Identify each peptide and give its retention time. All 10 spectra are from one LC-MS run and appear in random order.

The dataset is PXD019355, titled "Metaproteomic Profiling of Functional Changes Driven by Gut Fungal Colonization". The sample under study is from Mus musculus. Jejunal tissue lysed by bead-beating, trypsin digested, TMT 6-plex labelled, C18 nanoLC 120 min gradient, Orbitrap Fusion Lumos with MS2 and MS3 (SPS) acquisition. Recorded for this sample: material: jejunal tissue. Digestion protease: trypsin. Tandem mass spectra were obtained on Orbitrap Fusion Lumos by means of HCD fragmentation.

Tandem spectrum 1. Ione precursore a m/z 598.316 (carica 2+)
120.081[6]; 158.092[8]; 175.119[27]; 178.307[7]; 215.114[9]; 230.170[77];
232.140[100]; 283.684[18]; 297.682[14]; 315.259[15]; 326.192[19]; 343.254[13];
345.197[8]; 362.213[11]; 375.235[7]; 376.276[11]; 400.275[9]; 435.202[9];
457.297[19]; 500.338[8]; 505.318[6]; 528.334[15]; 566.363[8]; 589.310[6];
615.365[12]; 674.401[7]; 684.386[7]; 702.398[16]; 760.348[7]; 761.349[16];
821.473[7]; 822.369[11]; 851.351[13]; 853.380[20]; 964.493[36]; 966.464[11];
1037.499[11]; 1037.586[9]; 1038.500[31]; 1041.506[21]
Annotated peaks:
| m/z | ion |
|---|---|
| 175.119 | y1 +R |
| 232.140 | y2 +G |
| 853.380 | y9 |
| 343.254 | b1 +[TMT6plex]-L |
| 400.275 | b2 +G |
| 457.297 | b3 +G |
| 528.334 | b4 +A |
| 615.365 | b5 +S |
| 702.398 | b6 +S |
| 964.493 | b8 +FD |
| 158.092 | y1-NH3 |
| 215.114 | y2-NH3 |
| 684.386 | b6-H2O |
| 315.259 | a1 |
| 500.338 | a4 |
| 674.401 | a6 |
| 589.310 | precursor-H2O^2 |
| 120.081 | immonium F |
| 230.170 | tag ion |
Likeliest peptide: [TMT6plex]-LGGASSFDGR (firm, 99%)
tR = 49.6 min

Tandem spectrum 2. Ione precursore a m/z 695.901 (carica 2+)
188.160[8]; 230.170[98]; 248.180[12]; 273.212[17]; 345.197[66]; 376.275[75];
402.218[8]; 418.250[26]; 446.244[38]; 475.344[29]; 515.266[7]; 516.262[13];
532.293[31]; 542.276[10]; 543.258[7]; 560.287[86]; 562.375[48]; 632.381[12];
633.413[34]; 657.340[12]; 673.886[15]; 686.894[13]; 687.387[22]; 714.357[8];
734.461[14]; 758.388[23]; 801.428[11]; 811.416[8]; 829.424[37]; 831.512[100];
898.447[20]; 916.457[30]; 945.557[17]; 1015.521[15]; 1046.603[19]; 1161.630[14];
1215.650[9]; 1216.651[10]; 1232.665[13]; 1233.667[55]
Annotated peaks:
| m/z | ion |
|---|---|
| 376.275 | y1 +K[TMT6plex] |
| 475.344 | y2 +V |
| 562.375 | y3 +S |
| 633.413 | y4 +A |
| 734.461 | y5 +T |
| 831.512 | y6 +P |
| 945.557 | y7 +N |
| 1046.603 | y8 +T |
| 345.197 | b1 +[TMT6plex]-D |
| 446.244 | b2 +T |
| 560.287 | b3 +N |
| 657.340 | b4 +P |
| 758.388 | b5 +T |
| 829.424 | b6 +A |
| 916.457 | b7 +S |
| 1015.521 | b8 +V |
| 542.276 | b3-H2O |
| 543.258 | b3-NH3 |
| 811.416 | b6-H2O |
| 898.447 | b7-H2O |
| 418.250 | a2 |
| 532.293 | a3 |
| 801.428 | a6 |
| 686.894 | precursor-H2O^2 |
| 687.387 | precursor-NH3^2 |
| 230.170 | tag ion |
Likeliest peptide: [TMT6plex]-DTNPTASVK[TMT6plex] (firm, 99%)
tR = 38.7 min

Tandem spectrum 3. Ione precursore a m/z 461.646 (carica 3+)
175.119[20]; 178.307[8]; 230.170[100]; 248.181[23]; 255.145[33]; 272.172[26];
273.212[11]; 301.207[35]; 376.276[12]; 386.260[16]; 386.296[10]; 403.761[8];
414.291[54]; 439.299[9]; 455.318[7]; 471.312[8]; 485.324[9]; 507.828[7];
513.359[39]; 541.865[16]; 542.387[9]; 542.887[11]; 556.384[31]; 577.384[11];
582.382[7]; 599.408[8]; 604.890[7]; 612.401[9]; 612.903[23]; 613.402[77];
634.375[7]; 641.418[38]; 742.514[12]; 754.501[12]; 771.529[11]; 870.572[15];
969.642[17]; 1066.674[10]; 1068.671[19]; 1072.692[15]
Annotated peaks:
| m/z | ion |
|---|---|
| 175.119 | y1 +R |
| 272.172 | y2 +P |
| 742.514 | y4 +LK[TMT6plex] |
| 870.572 | y5 +Q |
| 969.642 | y6 +V |
| 485.324 | y6^2 |
| 541.865 | y7^2 +I |
| 301.207 | b1 +[TMT6plex]-A |
| 414.291 | b2 +I |
| 513.359 | b3 +V |
| 641.418 | b4 +Q |
| 754.501 | b5 +L |
| 556.384 | b6^2 +K[TMT6plex] |
| 255.145 | y2-NH3 |
| 612.401 | y3-NH3 |
| 273.212 | a1 |
| 386.296 | a2 |
| 455.318 | K[TMT6plex]P internal |
| 599.408 | QLK[TMT6plex] internal |
| 230.170 | tag ion |
Likeliest peptide: [TMT6plex]-AIVQLK[TMT6plex]PR (firm, 99%)
tR = 56.1 min

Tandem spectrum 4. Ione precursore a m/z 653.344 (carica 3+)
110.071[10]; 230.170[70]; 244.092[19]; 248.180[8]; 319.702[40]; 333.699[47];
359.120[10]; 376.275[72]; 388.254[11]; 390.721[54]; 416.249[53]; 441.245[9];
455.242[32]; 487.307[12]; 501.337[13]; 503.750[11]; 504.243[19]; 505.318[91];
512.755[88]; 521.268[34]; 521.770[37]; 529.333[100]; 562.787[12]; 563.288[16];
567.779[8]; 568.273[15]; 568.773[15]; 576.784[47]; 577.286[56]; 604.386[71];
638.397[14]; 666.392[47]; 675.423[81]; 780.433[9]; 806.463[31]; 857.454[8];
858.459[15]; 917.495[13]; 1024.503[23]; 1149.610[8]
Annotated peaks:
| m/z | ion |
|---|---|
| 376.275 | y1 +K[TMT6plex] |
| 505.318 | y2 +E |
| 604.386 | y3 +V |
| 675.423 | y4 +A |
| 806.463 | y5 +M |
| 416.249 | b1 +[TMT6plex]-W |
| 529.333 | b2 +L |
| 666.392 | b3 +H |
| 333.699 | b3^2 |
| 780.433 | b4 +N |
| 390.721 | b4^2 |
| 455.242 | b5^2 +E |
| 1024.503 | b6 +D |
| 512.755 | b6^2 |
| 576.784 | b7^2 +Q |
| 487.307 | y2-H2O |
| 917.495 | y6-NH3 |
| 503.750 | b6-H2O^2 |
| 504.243 | b6-NH3^2 |
| 567.779 | b7-H2O^2 |
| 568.273 | b7-NH3^2 |
| 388.254 | a1 |
| 501.337 | a2 |
| 638.397 | a3 |
| 244.092 | NE internal |
| 359.120 | NED internal |
| 110.071 | immonium H |
| 230.170 | tag ion |
| 568.773 | b7-NH3^2 iso1 |
| 577.286 | b7^2 iso1 |
Likeliest peptide: [TMT6plex]-WLHNEDQMAVEK[TMT6plex] (firm, 99%)
tR = 66.9 min

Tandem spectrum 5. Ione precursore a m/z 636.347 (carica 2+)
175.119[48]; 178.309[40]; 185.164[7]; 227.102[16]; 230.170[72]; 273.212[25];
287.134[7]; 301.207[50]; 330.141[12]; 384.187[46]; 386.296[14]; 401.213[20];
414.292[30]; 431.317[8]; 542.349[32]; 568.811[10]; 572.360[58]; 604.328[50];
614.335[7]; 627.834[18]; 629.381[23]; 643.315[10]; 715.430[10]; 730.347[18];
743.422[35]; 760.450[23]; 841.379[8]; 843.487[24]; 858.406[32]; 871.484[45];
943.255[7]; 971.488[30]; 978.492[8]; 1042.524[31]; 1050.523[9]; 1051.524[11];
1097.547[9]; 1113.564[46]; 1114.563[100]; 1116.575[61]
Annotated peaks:
| m/z | ion |
|---|---|
| 175.119 | y1 +R |
| 401.213 | y3 +PE |
| 643.315 | y5 +NQ |
| 730.347 | y6 +S |
| 858.406 | y7 +Q |
| 971.488 | y8 +I |
| 301.207 | b1 +[TMT6plex]-A |
| 414.292 | b2 +I |
| 542.349 | b3 +Q |
| 629.381 | b4 +S |
| 743.422 | b5 +N |
| 871.484 | b6 +Q |
| 287.134 | y2-NH3 |
| 384.187 | y3-NH3 |
| 841.379 | y7-NH3 |
| 273.212 | a1 |
| 386.296 | a2 |
| 715.430 | a5 |
| 843.487 | a6 |
| 627.834 | precursor-NH3^2 |
| 227.102 | PE internal |
| 330.141 | QSN internal |
| 230.170 | tag ion |
Likeliest peptide: [TMT6plex]-AIQSNQPER (firm, 99%)
tR = 18.5 min

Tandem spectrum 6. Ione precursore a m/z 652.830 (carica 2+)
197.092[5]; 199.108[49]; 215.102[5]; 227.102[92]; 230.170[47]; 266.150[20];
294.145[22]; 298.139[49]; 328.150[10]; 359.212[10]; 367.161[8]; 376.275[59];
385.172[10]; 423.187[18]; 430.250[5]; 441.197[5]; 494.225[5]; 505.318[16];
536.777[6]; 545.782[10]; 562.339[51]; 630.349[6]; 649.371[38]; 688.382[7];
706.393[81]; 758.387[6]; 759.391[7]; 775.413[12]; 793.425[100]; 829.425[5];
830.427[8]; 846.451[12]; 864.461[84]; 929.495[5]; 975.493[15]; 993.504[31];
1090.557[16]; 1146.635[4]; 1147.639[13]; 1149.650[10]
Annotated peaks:
| m/z | ion |
|---|---|
| 376.275 | y1 +K[TMT6plex] |
| 505.318 | y2 +E |
| 562.339 | y3 +G |
| 649.371 | y4 +S |
| 706.393 | y5 +G |
| 793.425 | y6 +S |
| 864.461 | y7 +A |
| 993.504 | y8 +E |
| 1090.557 | y9 +P |
| 545.782 | y9^2 |
| 215.102 | b2 +[Acetyl]-AT |
| 441.197 | b4 +PE |
| 688.382 | y5-H2O |
| 775.413 | y6-H2O |
| 846.451 | y7-H2O |
| 975.493 | y8-H2O |
| 536.777 | y9-H2O^2 |
| 197.092 | b2-H2O |
| 294.145 | b3-H2O |
| 423.187 | b4-H2O |
| 494.225 | b5-H2O |
| 199.108 | TP internal |
| 227.102 | PE internal |
| 298.139 | PEA internal |
| 328.150 | TPE internal |
| 385.172 | PEAS internal |
| 230.170 | tag ion |
Likeliest peptide: [Acetyl]-ATPEASGSGEK[TMT6plex] (firm, 99%)
tR = 32.7 min

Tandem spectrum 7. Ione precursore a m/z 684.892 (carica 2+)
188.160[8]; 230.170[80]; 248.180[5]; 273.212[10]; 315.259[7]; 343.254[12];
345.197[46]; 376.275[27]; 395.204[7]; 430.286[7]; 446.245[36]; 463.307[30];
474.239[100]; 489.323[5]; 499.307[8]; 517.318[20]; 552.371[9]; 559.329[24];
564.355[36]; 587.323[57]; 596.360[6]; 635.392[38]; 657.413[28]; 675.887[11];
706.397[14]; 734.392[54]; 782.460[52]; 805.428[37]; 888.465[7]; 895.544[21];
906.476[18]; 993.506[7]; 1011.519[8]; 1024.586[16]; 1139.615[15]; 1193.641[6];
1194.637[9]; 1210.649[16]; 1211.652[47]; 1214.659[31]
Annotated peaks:
| m/z | ion |
|---|---|
| 376.275 | y1 +K[TMT6plex] |
| 463.307 | y2 +S |
| 564.355 | y3 +T |
| 635.392 | y4 +A |
| 782.460 | y5 +F |
| 895.544 | y6 +I |
| 1024.586 | y7 +E |
| 345.197 | b1 +[TMT6plex]-D |
| 474.239 | b2 +E |
| 587.323 | b3 +I |
| 734.392 | b4 +F |
| 805.428 | b5 +A |
| 906.476 | b6 +T |
| 993.506 | b7 +S |
| 888.465 | b6-H2O |
| 446.245 | a2 |
| 559.329 | a3 |
| 706.397 | a4 |
| 675.887 | precursor-H2O^2 |
| 230.170 | tag ion |
Likeliest peptide: [TMT6plex]-DEIFATSK[TMT6plex] (firm, 99%)
tR = 68.9 min

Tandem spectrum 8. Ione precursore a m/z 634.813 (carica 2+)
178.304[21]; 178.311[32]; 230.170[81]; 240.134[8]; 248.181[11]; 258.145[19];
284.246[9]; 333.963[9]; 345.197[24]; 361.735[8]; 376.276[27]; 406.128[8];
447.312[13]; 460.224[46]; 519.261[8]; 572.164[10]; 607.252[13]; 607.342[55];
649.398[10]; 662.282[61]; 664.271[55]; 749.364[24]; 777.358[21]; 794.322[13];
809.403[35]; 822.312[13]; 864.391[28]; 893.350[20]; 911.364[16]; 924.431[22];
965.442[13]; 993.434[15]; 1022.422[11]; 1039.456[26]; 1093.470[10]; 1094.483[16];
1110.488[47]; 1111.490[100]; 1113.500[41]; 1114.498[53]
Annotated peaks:
| m/z | ion |
|---|---|
| 376.276 | y1 +K[TMT6plex] |
| 447.312 | y2 +A |
| 607.342 | y3 +C[Carbamidomethyl] |
| 809.403 | y5 +SD |
| 924.431 | y6 +D |
| 345.197 | b1 +[TMT6plex]-D |
| 460.224 | b2 +D |
| 662.282 | b4 +SD |
| 822.312 | b5 +C[Carbamidomethyl] |
| 893.350 | b6 +A |
| 519.261 | a3 |
| 794.322 | a5 |
| 230.170 | tag ion |
Likeliest peptide: [TMT6plex]-DDSDC[Carbamidomethyl]AK[TMT6plex] (firm, 99%)
tR = 19.5 min

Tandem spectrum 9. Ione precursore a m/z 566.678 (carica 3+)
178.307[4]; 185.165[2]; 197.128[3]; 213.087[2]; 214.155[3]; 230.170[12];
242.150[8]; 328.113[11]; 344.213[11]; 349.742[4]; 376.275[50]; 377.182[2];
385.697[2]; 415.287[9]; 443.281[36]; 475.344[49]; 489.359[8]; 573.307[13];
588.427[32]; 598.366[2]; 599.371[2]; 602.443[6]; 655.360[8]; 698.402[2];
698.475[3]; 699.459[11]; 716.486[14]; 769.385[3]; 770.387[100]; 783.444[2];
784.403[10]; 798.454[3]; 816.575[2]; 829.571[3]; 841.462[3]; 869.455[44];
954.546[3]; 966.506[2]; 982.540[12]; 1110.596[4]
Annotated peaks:
| m/z | ion |
|---|---|
| 376.275 | y1 +K[TMT6plex] |
| 475.344 | y2 +V |
| 588.427 | y3 +L |
| 716.486 | y4 +Q |
| 829.571 | y5 +L |
| 415.287 | y5^2 |
| 344.213 | b1 +[TMT6plex]-N |
| 443.281 | b2 +V |
| 655.360 | b4 +PD |
| 770.387 | b5 +D |
| 869.455 | b6 +V |
| 982.540 | b7 +L |
| 1110.596 | b8 +Q |
| 698.475 | y4-H2O |
| 699.459 | y4-NH3 |
| 841.462 | a6 |
| 954.546 | a7 |
| 197.128 | VP internal |
| 213.087 | PD internal |
| 214.155 | LQ-CO internal |
| 242.150 | LQ internal |
| 328.113 | PDD internal |
| 230.170 | tag ion |
Likeliest peptide: [TMT6plex]-NVPDDVLQLVK[TMT6plex] (firm, 99%)
tR = 109.8 min

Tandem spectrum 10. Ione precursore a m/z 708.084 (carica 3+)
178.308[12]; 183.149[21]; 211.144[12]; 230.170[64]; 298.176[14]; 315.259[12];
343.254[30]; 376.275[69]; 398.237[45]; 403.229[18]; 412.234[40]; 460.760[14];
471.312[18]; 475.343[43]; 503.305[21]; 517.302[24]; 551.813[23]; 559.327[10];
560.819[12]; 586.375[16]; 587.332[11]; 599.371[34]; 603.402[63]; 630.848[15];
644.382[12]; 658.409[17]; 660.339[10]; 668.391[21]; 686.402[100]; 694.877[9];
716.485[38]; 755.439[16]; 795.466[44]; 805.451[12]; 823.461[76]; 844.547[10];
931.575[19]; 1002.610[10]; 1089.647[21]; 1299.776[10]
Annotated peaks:
| m/z | ion |
|---|---|
| 376.275 | y1 +K[TMT6plex] |
| 475.343 | y2 +V |
| 603.402 | y3 +Q |
| 716.485 | y4 +I |
| 844.547 | y5 +Q |
| 931.575 | y6 +S |
| 1002.610 | y7 +A |
| 1089.647 | y8 +S |
| 1299.776 | y10 +PL |
| 343.254 | b1 +[TMT6plex]-L |
| 471.312 | b2 +Q |
| 599.371 | b3 +Q |
| 686.402 | b4 +S |
| 823.461 | b5 +H |
| 412.234 | b5^2 |
| 460.760 | b6^2 +P |
| 517.302 | b7^2 +L |
| 560.819 | b8^2 +S |
| 586.375 | y3-NH3 |
| 668.391 | b4-H2O |
| 805.451 | b5-H2O |
| 403.229 | b5-H2O^2 |
| 551.813 | b8-H2O^2 |
| 587.332 | b9-H2O^2 |
| 630.848 | b10-H2O^2 |
| 694.877 | b11-H2O^2 |
| 315.259 | a1 |
| 658.409 | a4 |
| 795.466 | a5 |
| 183.149 | PL-CO internal |
| 211.144 | PL internal |
| 298.176 | PLS internal |
| 230.170 | tag ion |
Likeliest peptide: [TMT6plex]-LQQSHPLSASQIQVK[TMT6plex] (firm, 99%)
tR = 61.4 min